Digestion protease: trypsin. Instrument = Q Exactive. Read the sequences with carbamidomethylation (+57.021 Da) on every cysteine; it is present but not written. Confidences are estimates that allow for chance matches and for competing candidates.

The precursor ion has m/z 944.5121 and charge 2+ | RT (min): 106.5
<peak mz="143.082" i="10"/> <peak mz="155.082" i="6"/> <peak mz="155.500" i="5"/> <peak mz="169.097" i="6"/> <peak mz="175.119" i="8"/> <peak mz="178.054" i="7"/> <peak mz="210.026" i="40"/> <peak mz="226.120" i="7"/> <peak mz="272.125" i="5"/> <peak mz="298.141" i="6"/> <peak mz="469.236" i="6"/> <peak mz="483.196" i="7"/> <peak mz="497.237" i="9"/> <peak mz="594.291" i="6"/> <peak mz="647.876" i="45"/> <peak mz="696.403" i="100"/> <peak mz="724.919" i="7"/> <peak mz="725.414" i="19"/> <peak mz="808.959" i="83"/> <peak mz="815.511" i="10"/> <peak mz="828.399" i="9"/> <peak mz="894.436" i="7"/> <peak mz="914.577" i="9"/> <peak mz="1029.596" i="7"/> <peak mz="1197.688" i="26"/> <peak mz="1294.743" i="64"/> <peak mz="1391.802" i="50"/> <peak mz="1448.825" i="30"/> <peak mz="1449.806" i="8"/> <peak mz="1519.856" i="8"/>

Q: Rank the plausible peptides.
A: AAEPAGPPPADVALLTEIR - 99%

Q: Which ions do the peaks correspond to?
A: 175.119 y1, 815.511 y7, 914.577 y8, 1029.596 y9, 1197.688 y11, 1294.743 y12, 647.876 y12^2, 1391.802 y13, 696.403 y13^2, 1448.825 y14, 724.919 y14^2, 1519.856 y15, 808.959 y16^2, 143.082 b2, 272.125 b3, 497.237 b6, 594.291 b7, 155.082 internal GP, 169.097 internal PA, 226.120 internal PAG, 298.141 internal AEP

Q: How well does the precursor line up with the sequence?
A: With a calculated m/z of 944.5124, the error comes to -0.3 ppm.

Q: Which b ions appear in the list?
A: b2, b3, b6 and b7.